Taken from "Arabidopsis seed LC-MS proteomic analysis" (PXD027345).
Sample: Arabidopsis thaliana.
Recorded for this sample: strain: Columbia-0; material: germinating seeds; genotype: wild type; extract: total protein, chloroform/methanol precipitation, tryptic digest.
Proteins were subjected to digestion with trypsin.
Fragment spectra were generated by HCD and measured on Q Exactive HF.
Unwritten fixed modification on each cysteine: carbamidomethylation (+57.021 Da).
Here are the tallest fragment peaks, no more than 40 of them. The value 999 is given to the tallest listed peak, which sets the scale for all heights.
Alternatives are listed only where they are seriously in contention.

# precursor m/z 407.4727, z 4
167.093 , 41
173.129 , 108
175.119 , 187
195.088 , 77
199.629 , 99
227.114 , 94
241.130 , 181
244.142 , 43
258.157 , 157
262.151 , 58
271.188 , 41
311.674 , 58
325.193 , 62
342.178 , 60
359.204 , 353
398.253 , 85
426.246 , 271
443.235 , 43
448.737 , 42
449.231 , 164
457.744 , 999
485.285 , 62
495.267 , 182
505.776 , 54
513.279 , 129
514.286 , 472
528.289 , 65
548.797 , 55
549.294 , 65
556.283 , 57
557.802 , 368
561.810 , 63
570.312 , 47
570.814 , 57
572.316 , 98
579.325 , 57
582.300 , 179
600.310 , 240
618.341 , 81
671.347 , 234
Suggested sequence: TRPASSLSRPSQPSR
Confidence: firm, 99%
Precursor mass error: +1.2 ppm
Matched intensity: 85%
Bonds covered: 10 of 14
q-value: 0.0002
From protein: Uncharacterized protein At4g28440 (At4g28440, O49453)
Protein positions: 54-68
Fragment assignments:
175.119,y1
241.130,b2-NH3
244.142,y2-H2O
258.157,b2
262.151,y2
342.178,y3-NH3
359.204,y3
398.253,a4
426.246,b4
448.737,y8-H2O++
449.231,y8-NH3++
457.744,y8++
485.285,a5
495.267,b5-H2O
505.776,y9-NH3++
513.279,b5
514.286,y9++
548.797,y10-H2O++
549.294,y10-NH3++
556.283,y5-H2O
557.802,y10++
561.810,b11-H2O++
570.814,b11++
572.316,a6
582.300,b6-H2O
600.310,b6
671.347,y6